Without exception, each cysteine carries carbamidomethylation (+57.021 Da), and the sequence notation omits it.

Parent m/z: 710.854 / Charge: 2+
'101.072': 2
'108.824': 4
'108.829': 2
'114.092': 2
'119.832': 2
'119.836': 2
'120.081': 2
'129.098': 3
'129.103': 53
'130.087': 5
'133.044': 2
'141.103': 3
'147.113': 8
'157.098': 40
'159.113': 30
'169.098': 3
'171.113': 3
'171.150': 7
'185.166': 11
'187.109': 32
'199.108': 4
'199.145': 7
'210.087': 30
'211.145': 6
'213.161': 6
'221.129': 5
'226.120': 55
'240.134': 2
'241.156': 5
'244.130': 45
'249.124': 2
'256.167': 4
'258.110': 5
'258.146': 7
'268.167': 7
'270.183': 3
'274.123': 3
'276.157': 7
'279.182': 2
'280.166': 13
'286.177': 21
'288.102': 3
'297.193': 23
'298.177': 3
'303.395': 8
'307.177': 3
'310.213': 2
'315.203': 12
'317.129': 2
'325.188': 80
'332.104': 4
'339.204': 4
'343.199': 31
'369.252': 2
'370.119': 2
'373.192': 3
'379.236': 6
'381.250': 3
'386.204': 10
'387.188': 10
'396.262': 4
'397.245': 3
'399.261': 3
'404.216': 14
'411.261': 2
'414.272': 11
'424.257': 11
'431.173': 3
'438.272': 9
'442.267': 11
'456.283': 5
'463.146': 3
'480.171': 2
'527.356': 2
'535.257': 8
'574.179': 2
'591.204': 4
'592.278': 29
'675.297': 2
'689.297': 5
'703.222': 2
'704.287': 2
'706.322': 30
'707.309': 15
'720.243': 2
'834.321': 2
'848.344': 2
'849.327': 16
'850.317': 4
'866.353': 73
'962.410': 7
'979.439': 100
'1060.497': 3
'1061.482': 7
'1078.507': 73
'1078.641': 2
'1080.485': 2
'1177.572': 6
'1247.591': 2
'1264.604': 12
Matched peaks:
101.072	imm. Q
129.103	a_2+
130.087	y_1-NH3+
133.044	imm. C(cam)
147.113	y_1+
157.098	b_2+
159.113	int VS-CO
169.098	int VS-H2O
171.150	int VV-CO
185.166	int VI-CO
187.109	int VS
199.145	int VV
213.161	int VI
226.120	b_3-H2O+
244.130	b_3+
258.110	int QE
258.146	y_2-H2O+
268.167	int VSV-H2O
274.123	int IC
276.157	y_2+
286.177	int VSV
315.203	a_4+
317.129	int GMQ
325.188	b_4-H2O+
332.104	int CNG
343.199	b_4+
373.192	int VIC
386.204	y_3-H2O+
387.188	y_3-NH3+
399.261	int SVVI
404.216	y_3+
414.272	a_5+
424.257	b_5-H2O+
431.173	int NGMQ
442.267	b_5+
463.146	int CNGM
535.257	y_4+
592.278	y_5+
689.297	y_6-NH3+
706.322	y_6+
848.344	y_7-H2O+
849.327	y_7-NH3+
866.353	y_7+
962.410	y_8-NH3+
979.439	y_8+
1060.497	y_9-H2O+
1061.482	y_9-NH3+
1078.507	y_9+
1177.572	y_10+
1247.591	y_11-NH3+
1264.604	y_11+
Putative peptide: GVSVVICNGMQEK
Estimated probability: 99%
Mods: only the fixed ones
Formula: C58H101N17O20S2
Bond coverage: 11 of 12
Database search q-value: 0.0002
Species: Drosophila melanogaster
Neutral mass: 1419.693 Da
Order taken from the database: G1-V2

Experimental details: organism=Drosophila melanogaster. The digesting enzyme was trypsin. MS2 fragmentation method: HCD.